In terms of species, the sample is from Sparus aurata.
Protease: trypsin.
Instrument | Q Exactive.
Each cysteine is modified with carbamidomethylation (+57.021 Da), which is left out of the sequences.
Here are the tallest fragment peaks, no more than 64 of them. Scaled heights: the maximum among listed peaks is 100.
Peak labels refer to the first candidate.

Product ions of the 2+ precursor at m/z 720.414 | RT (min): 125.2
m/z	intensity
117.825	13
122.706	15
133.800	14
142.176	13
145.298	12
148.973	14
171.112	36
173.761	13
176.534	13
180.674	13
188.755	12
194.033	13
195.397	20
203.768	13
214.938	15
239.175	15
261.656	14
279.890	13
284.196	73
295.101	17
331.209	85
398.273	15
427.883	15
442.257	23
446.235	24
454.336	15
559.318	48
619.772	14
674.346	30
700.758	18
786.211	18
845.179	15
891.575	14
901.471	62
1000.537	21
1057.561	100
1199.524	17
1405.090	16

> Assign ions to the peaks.
171.112 is b(2), 284.196 is b(3), 331.209 is y(3), 446.235 is y(4), 559.318 is y(5), 674.346 is y(6), 901.471 is y(8), 1000.537 is y(9), 1057.561 is y(10)

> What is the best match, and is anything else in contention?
{"LGLVGVNLDLN(+0.98)GVR": "99%"}

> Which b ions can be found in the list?
b2 and b3.

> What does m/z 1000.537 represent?
The ion y(9) accounts for m/z 1000.537: the last 9 residues (VNLDLNGVR), charge 1+.